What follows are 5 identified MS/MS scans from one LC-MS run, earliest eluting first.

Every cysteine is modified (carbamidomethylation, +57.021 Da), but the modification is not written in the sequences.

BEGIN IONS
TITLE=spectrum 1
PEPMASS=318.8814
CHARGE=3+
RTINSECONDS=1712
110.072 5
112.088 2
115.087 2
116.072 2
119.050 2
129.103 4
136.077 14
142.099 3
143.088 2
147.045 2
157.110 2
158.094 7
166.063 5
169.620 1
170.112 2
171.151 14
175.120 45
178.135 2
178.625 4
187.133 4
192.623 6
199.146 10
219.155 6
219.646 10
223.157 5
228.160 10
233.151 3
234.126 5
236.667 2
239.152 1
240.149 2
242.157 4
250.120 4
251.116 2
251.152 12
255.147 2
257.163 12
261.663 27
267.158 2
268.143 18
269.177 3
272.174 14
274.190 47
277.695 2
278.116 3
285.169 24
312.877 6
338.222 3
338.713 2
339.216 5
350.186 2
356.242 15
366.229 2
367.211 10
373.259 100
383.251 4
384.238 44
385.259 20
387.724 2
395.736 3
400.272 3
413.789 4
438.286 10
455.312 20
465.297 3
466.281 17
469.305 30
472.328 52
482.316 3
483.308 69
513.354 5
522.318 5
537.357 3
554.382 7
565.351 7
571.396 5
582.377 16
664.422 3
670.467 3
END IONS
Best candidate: QRVVVVVR, 99%
Stretches of unproven order: none
Explained peaks:
373.259: y3
483.308: b4
472.328: y4
274.190: y2
175.120: y1
384.238: b3
285.169: b2
455.312: a4
268.143: b2-NH3
466.281: b4-NH3
582.377: b5
356.242: a3
171.151: internal VV-CO
257.163: y2-NH3
367.211: b3-NH3
199.146: internal VV
554.382: a5
158.094: y1-NH3
565.351: b5-NH3
192.623: b3 2+
312.877: prec-H2O 3+
571.396: y5
413.789: y7 2+
242.157: b4 2+
187.133: y3 2+
670.467: y6
233.151: b4-H2O 2+
664.422: b6-NH3
465.297: b4-H2O
366.229: b3-H2O
267.158: b2-H2O
143.088: b2 2+
112.088: R-NH3 immonium
236.667: y4 2+
157.110: y1-H2O

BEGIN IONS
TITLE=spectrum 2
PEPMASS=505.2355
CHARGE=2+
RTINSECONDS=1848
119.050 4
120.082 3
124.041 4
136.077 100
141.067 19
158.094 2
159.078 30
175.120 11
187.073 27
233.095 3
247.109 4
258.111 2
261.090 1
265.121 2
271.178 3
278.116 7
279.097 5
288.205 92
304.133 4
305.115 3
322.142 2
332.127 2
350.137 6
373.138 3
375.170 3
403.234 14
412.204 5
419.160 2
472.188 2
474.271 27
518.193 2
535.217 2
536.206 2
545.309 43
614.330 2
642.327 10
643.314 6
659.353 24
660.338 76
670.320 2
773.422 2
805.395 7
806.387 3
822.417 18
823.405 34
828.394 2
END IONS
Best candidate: GEYN[Deamidated]AADLR, 99%
Stretches of unproven order: G1-E2
Explained peaks:
136.077: Y immonium
288.205: y2
660.338: y6
545.309: y5
823.405: y7
159.078: a2
187.073: b2
474.271: y4
403.234: y3
175.120: y1
642.327: y6-H2O
805.395: y7-H2O
643.314: y6-NH3
350.137: b3
412.204: y7 2+
373.138: internal N[Deamidated]AAD
271.178: y2-NH3
258.111: internal N[Deamidated]AA
332.127: b3-H2O
536.206: b5
158.094: y1-NH3
518.193: b5-H2O
322.142: a3

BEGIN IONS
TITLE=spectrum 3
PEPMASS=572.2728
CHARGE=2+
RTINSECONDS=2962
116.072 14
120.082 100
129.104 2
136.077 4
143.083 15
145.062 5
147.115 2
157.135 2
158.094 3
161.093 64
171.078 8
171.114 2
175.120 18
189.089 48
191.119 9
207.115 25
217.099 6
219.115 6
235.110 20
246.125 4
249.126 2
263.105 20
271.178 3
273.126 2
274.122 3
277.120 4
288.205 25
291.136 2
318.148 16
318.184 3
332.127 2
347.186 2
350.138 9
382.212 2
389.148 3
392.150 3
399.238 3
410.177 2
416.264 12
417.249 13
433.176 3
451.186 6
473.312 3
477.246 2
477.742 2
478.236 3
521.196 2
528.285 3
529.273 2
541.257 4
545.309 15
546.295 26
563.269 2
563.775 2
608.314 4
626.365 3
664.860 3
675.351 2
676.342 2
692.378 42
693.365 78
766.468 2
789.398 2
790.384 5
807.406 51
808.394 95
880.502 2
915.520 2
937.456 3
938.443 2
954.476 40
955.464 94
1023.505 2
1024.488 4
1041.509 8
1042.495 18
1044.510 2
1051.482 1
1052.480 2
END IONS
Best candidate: TSFDFEQ[Deamidated]LR, 99%
Stretches of unproven order: none
Explained peaks:
120.082: F immonium
808.394: y6
955.464: y7
693.365: y5
161.093: a2
189.089: b2
546.295: y4
288.205: y2
207.115: internal SF-CO
263.105: internal FD
235.110: internal SF
1042.495: y8
175.120: y1
318.148: b3-H2O
417.249: y3
350.138: internal SFD
171.078: b2-H2O
451.186: b4
217.099: internal SF-H2O
790.384: y6-H2O
1024.488: y8-H2O
277.120: internal FE
937.456: y7-H2O
433.176: b4-H2O
271.178: y2-NH3
478.236: y7 2+
399.238: y3-H2O
158.094: y1-NH3
528.285: y4-H2O
392.150: internal DFE
521.196: internal DFEQ[Deamidated]
347.186: y5 2+
938.443: y7-NH3
249.126: internal FE-CO
675.351: y5-H2O
563.775: prec-H2O 2+ 13C
410.177: internal FDF
563.269: prec-H2O 2+
332.127: internal SFD-H2O
676.342: y5-NH3
529.273: y4-NH3

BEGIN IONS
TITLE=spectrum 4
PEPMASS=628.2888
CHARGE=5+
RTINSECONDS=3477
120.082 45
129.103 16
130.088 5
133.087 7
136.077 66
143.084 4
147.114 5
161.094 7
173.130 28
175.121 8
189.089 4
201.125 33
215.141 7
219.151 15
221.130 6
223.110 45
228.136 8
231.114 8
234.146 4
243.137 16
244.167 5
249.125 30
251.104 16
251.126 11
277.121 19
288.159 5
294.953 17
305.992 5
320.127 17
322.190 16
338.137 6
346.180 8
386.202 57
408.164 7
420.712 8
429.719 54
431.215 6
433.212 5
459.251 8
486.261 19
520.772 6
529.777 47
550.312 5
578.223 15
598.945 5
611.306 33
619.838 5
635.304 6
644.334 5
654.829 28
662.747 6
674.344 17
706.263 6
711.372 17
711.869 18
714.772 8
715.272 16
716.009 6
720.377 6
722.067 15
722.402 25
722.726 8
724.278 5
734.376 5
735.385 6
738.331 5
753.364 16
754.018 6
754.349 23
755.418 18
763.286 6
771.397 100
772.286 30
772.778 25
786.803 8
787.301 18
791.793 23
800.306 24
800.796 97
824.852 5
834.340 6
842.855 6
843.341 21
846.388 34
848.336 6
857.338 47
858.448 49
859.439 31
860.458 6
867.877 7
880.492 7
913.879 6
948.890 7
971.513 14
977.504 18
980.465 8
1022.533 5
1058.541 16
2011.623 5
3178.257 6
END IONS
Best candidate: [Acetyl]-FTLPNAQDDDEGSNGILSYSLSPSQHFR, 90%
Stretches of unproven order: F1-I16, S24-Q25
Explained peaks:
771.397: y6
136.077: Y immonium
386.202: y6 2+
429.719: y7 2+
529.777: y9 2+
120.082: F immonium
611.306: y10 2+
654.829: y11 2+
486.261: y8 2+
711.869: y12 2+ 13C
320.127: internal SYS-H2O
711.372: y12 2+
674.344: y5
322.190: y2
1058.541: y9
971.513: y8
459.251: y3
175.121: y1
420.712: y7-H2O 2+
520.772: y9-H2O 2+
338.137: internal SYS
288.159: internal SLS

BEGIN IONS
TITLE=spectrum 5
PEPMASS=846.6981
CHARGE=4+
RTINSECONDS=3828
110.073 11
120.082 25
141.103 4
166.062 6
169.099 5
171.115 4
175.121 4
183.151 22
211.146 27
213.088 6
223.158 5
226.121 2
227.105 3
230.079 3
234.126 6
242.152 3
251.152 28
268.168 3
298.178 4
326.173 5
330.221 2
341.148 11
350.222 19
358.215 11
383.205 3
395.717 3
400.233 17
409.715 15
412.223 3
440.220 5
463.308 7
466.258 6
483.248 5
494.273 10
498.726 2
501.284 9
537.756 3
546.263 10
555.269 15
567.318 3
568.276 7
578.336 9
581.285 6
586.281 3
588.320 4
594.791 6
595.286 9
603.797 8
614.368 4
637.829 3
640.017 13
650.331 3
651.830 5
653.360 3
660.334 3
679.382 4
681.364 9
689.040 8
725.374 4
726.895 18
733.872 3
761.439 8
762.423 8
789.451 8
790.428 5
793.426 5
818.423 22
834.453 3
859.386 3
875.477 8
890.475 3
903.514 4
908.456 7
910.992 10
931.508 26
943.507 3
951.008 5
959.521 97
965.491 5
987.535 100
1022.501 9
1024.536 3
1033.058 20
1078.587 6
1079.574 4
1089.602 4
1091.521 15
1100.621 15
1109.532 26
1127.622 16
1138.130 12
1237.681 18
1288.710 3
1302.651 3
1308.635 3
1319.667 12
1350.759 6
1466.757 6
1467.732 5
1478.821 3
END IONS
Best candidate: IHVLDTNDNSPLFPAGDVQLHIPEFLTPGAR, 99%
Stretches of unproven order: G16-D17, P28-A30
Explained peaks:
987.535: y9
959.521: y18 2+
251.152: b2
211.146: internal PL
1109.532: b10
120.082: F immonium
818.423: y30 4+
183.151: internal PL-CO
1033.058: y19 2+
350.222: b3
1237.681: y11
400.233: y4
555.269: b10 2+
1100.621: y10
1091.521: b10-H2O
640.017: y18 3+
1138.130: y21 2+
1319.667: b12
341.148: internal PAGD
110.073: H immonium
358.215: internal PLF
546.263: b10-H2O 2+
494.273: y9 2+
910.992: y17 2+
1022.501: b9
578.336: b5
501.284: y5
595.286: b11-NH3 2+
603.797: b11 2+
875.477: y16 2+
789.451: y14 2+
761.439: y7
689.040: y19 3+
908.456: b8
568.276: internal PAGDVQ
463.308: b4
594.791: b11-H2O 2+
1350.759: y12
440.220: internal PAGDV
223.158: a2
169.099: internal PA
951.008: y18-NH3 2+
793.426: b7
651.830: b12-NH3 2+
679.382: b6
298.178: internal SPL
614.368: y6
175.121: y1
1089.602: y20 2+
141.103: internal PA-CO
227.105: internal PE
383.205: y4-NH3
733.872: b13 2+
1302.651: b12-NH3
890.475: y8
242.152: internal QL
660.334: b12 2+
230.079: internal ND
1478.821: y13
1024.536: y19-NH3 2+
412.223: internal NSPL
226.121: internal PAG

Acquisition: The sample was sourced from Homo sapiens. Proteins were subjected to digestion with trypsin. MS/MS fragmentation: HCD.